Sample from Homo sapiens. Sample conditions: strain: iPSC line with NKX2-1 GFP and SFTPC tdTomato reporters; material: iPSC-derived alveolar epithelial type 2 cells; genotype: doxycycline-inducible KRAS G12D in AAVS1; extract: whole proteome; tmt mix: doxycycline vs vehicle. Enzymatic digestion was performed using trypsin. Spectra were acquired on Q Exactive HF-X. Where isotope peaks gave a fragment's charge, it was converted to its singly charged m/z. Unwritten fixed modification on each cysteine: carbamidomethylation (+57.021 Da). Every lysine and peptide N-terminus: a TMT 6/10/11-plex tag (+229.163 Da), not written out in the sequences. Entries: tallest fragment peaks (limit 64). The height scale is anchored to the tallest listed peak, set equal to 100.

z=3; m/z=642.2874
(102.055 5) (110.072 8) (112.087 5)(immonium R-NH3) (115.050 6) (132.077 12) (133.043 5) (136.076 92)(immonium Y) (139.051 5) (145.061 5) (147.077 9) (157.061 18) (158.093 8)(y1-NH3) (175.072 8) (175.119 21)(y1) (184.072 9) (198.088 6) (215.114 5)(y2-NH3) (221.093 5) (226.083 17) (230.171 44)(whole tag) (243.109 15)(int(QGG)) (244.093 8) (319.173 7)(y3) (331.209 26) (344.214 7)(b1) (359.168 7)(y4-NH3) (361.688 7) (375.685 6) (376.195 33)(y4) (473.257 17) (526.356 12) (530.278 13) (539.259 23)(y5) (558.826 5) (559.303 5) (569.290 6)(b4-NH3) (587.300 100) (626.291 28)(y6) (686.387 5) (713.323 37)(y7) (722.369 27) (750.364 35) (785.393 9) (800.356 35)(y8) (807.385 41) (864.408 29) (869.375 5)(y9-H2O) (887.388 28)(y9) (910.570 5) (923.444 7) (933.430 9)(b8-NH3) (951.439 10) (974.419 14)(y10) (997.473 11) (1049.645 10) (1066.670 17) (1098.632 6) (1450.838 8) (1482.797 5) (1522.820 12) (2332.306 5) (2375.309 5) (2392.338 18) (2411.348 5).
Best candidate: NQGGYGGSSSSSSYGSGR isolated at M+1 (confidence 90%)
Mods: only the fixed ones | Monoisotopic mass: 1922.8558 Da | Intensity explained: 42% | Neutral mass: 1923.840 Da (M+1 peak)